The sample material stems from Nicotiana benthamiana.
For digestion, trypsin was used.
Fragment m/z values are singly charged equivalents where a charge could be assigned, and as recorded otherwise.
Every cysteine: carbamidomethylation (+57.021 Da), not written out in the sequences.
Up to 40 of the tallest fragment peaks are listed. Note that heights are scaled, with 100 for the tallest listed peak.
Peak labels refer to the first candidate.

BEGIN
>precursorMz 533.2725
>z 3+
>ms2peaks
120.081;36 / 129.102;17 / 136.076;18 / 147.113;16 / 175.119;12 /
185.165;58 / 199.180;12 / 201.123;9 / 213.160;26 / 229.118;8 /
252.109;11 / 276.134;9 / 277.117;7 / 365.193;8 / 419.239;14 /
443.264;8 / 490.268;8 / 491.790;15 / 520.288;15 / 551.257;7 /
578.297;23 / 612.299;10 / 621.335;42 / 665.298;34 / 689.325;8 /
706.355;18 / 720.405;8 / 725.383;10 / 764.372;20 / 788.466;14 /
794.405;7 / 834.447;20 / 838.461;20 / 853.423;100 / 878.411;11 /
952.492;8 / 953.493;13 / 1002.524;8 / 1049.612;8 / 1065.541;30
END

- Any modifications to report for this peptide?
  No modifications to list.

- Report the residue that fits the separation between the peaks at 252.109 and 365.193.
  Delta = 113.084; match: leucine or isoleucine (L/I) (residue mass 113.084).

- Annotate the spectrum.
  y(1) at 175.12; y(3) at 419.24; y(4) at 520.29; y(5) at 621.34; y(6) at 720.41; y(7) at 834.45; b(2) at 252.11; b(3) at 365.19; b(5) at 551.26; b(5) 2+ at 276.13; b(6) at 665.30; b(7) at 764.37; b(8) at 878.41; immonium F at 120.08

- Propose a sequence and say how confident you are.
  NHIADNVNVTTPFR, very strong, 99%